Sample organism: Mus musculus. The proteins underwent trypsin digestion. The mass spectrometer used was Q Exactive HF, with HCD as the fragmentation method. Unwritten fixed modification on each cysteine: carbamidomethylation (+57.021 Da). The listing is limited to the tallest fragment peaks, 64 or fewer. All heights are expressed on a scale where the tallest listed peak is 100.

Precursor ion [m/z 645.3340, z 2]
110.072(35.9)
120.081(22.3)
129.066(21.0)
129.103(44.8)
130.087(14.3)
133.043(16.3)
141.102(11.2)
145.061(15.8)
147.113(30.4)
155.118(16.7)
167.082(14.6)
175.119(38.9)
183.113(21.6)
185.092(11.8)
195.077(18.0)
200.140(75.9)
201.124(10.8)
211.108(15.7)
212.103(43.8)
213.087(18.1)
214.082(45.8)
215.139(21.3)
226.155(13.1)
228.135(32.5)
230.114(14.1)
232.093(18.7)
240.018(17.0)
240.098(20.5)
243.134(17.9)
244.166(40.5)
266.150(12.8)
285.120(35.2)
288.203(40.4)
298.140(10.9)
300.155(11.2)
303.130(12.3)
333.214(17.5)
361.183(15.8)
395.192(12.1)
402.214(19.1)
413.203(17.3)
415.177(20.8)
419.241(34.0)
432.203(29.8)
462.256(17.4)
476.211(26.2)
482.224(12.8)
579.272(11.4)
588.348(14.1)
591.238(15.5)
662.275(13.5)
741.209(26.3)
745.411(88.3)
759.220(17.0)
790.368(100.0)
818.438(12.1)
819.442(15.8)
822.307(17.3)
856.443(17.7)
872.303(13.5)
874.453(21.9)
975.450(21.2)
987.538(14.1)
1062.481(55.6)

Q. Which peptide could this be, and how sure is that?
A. {"SGSALEPSVESVK": "secure, 99%"}

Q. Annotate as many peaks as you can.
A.
745.411,y7
214.082,b3-H2O
129.103,y1-H2O
285.120,b4-H2O
147.113,y1
874.453,y8
232.093,b3
856.443,y8-H2O
333.214,y3
462.256,y4
413.203,int. EPSV
145.061,b2
130.087,y1-NH3
987.538,y9
303.130,b4
Probable second peptide in the scan: NLSGQPNFPCR/2 at m/z 645.31, with y1 175.119, b2 228.135, y3 432.203, y4 579.272, y6 790.368, y8 975.450, y9 1062.481